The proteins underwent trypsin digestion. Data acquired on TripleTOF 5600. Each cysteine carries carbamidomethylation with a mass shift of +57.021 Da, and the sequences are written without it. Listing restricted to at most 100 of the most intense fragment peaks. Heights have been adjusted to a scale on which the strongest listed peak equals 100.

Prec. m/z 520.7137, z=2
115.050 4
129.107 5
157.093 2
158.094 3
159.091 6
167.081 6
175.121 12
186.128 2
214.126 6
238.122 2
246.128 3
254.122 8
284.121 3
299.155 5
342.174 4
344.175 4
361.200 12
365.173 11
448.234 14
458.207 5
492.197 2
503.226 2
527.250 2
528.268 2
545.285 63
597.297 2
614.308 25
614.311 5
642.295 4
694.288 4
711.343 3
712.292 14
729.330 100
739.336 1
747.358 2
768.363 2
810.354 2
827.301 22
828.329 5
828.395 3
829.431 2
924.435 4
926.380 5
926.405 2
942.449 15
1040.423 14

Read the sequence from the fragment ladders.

Neutral precursor mass: 1039.413 Da, from m/z 520.7137 at charge 2+.

Series: y; read from: C-terminus; start: water plus a proton (19.018):
y1 175.121: +156.103 = R
y2 361.200: +186.079 = W
y3 448.234: +87.034 = S
y4 545.285: +97.051 = P
y5 712.292: +167.007 = S(+79.97)
y6 827.301: +115.009 = D
y7 926.380: +99.079 = V
Last y ion to MH+: 114.04 = a gap consistent with N, or G + G

Result: (114.04 Da)VDS(+79.97)PSWR, incomplete where a mass is shown.

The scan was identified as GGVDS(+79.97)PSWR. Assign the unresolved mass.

114.04: GG, 114.043 by calculation
The whole peptide comes to 1039.412 Da, against 1039.413 measured.

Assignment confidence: confident, 99%
Annotation:
mz,ion
175.12,y1 +R
361.20,y2 +W
448.23,y3 +S
545.29,y4 +P
712.29,y5 +S(+79.97)
827.30,y6 +D
926.38,y7 +V
492.20,y8++ +G
115.05,b2 +GG
158.09,y1-NH3
344.18,y2-NH3
614.31,y5-H3PO4
729.33,y6-H3PO4
365.17,y6-H3PO4++
828.40,y7-H3PO4
1040.42,precursor
159.09,imm(W)